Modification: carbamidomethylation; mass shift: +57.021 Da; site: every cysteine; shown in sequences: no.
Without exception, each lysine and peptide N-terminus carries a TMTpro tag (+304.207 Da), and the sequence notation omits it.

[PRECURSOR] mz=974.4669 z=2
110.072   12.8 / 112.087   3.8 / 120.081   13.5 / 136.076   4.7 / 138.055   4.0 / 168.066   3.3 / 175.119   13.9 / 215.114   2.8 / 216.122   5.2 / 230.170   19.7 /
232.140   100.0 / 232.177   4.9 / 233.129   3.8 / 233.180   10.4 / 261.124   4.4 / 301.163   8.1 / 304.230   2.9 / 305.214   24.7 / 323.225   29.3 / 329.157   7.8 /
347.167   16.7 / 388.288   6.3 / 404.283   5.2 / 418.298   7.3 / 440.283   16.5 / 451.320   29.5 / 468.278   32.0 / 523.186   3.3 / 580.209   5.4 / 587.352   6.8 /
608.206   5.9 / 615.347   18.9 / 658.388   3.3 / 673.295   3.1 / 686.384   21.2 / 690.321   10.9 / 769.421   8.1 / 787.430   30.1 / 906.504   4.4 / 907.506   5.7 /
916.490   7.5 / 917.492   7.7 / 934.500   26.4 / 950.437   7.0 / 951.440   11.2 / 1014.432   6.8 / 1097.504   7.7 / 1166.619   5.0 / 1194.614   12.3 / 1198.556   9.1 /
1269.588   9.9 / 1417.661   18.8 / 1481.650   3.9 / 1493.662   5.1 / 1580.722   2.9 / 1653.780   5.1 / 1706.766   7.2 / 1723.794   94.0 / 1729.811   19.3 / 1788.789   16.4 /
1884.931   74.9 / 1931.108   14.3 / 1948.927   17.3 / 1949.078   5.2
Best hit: YFATFPYPYM[Oxidation]N[Deamidated]GR
Match confidence: 80%
Competing matches: YFATFPYP[Oxidation]YMN[Deamidated]GR (15%)
The doubt is over which residue is modified.
Precursor neutral mass: 1946.919 Da
Assignments, taking the likeliest candidate:
112.09 imm R-NH3
120.08 imm F
136.08 imm Y
175.12 y1
215.11 y2-NH3
232.14 y2
305.21 cleaved tag
329.16 y3-H2O
347.17 y3
440.28 a1
468.28 b1
523.19 int(PYM[Oxidation]N[Deamidated])
580.21 int(PYM[Oxidation]N[Deamidated]G)
587.35 a2
615.35 b2
658.39 a3
686.38 b3
690.32 y6-CH4SO
769.42 b4-H2O
787.43 b4
906.50 a5
916.49 b5-H2O
917.49 b5-H2O M+1
934.50 b5
950.44 y8-CH4SO
1014.43 y8
1097.50 y9-CH4SO
1166.62 a7
1194.61 b7
1198.56 y10-CH4SO
1269.59 y11-CH4SO

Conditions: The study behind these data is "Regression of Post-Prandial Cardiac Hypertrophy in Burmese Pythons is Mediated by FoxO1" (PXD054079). organism=Python bivittatus. The sample: material: heart ventricle tissue; mixed: pooled feeding timepoints (TMT multiplex). Cleavage enzyme: trypsin. MS used: Q Exactive HF-X. Charge deconvolution was applied to those fragments whose charge was readable.